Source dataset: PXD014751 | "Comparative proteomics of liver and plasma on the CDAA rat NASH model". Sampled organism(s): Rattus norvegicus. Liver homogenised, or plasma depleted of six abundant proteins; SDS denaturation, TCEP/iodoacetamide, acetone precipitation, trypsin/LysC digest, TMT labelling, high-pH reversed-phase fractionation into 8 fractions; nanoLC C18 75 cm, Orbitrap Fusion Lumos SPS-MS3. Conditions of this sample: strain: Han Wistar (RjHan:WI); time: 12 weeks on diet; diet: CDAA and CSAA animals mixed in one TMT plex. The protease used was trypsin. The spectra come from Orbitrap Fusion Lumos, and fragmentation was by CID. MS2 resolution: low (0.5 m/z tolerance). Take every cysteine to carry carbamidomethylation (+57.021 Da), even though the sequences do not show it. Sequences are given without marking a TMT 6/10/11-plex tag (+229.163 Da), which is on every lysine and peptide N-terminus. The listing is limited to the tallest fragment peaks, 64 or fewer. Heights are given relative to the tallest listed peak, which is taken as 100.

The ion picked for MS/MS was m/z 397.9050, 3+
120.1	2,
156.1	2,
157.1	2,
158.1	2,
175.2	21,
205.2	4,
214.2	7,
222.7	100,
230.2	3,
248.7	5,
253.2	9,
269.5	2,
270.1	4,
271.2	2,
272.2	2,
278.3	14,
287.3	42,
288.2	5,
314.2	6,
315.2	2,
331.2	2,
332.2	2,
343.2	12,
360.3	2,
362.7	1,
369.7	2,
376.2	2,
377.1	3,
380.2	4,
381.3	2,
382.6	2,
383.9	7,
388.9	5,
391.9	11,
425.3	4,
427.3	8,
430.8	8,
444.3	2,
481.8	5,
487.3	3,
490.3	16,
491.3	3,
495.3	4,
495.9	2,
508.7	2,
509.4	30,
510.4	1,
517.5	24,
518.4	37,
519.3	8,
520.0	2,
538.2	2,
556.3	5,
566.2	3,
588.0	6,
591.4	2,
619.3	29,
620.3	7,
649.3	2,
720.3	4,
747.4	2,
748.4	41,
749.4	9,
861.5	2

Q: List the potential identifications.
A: LFEELRR
Conf.: 98%

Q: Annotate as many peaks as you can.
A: 222.7 is y_3^2; 287.3 is y_4^2; 748.4 is b_4; 509.4 is b_6^2; 619.3 is b_3; 175.2 is y_1; 490.3 is b_2; 343.2 is b_1; 391.9 is parent-H2O^3; 749.4 is b_4 13C; 427.3 is y_3-NH3; 620.3 is b_3 13C; 314.2 is y_2-NH3; 556.3 is y_4-NH3; 425.3 is y_6^2; 491.3 is b_2 13C; 158.1 is y_1-NH3; 591.4 is a_3; 331.2 is y_2; 120.1 is imm F; 444.3 is y_3; 861.5 is b_5

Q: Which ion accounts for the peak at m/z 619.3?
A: The peak at m/z 619.3 is assigned to b_3, which represents the first 3 residues (LFE), charge 1+.

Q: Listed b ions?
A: b1, b2, b3, b4, b5 and b6.

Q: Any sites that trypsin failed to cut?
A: The count is 1, after R6.

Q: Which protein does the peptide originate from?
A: Pyruvate kinase PKLR (Pklr, P12928), residues 437 to 443 (other genes whose proteins hold it: 4).